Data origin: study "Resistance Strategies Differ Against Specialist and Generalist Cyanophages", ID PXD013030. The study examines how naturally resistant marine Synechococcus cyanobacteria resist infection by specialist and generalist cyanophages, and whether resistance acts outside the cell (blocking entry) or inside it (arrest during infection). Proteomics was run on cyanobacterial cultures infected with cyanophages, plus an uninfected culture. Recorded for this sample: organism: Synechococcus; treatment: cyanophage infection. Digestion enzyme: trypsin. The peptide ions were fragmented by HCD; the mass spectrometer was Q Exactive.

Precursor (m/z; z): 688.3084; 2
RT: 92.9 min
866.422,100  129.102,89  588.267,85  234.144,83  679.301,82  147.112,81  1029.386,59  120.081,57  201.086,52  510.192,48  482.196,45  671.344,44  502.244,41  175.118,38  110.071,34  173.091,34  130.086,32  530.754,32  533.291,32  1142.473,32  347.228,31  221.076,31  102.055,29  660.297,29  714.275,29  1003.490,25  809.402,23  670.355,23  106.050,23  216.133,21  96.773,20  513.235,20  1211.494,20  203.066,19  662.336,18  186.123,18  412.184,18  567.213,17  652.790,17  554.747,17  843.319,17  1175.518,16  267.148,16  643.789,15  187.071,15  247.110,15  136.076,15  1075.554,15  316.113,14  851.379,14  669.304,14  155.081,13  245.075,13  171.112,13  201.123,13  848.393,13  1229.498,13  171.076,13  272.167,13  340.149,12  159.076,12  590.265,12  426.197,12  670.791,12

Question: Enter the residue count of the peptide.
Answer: A total of 13 residues.

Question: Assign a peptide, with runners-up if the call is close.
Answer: AEDGHGFEGELSK
Conf.: 0.99

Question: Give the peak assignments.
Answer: 866.422 -> y_8; 129.102 -> y_1-H2O; 588.267 -> y_11++; 234.144 -> y_2; 679.301 -> precursor-H2O++; 147.112 -> y_1; 1029.386 -> b_10; 120.081 -> immonium F; 201.086 -> b_2; 510.192 -> b_5; 482.196 -> a_5; 502.244 -> y_9++; 110.071 -> immonium H; 173.091 -> a_2; 130.086 -> y_1-NH3; 530.754 -> y_10++; 533.291 -> y_5; 1142.473 -> b_11; 347.228 -> y_3; 102.055 -> immonium E; 714.275 -> b_7; 809.402 -> y_7; 216.133 -> y_2-H2O; 1211.494 -> b_12-H2O; 662.336 -> y_6; 567.213 -> b_6; 652.790 -> y_12++; 843.319 -> b_8; 1175.518 -> y_11; 643.789 -> y_12-H2O++; 187.071 -> internal EG; 316.113 -> b_3; 245.075 -> internal ED; 201.123 -> internal LS; 1229.498 -> b_12; 159.076 -> internal EG-CO

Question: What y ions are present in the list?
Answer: y1, y2, y3, y5, y6, y7, y8, y9, y10, y11 and y12.

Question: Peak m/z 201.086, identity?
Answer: That peak, m/z 201.086, is b_2: the first 2 residues (AE), charge 1+.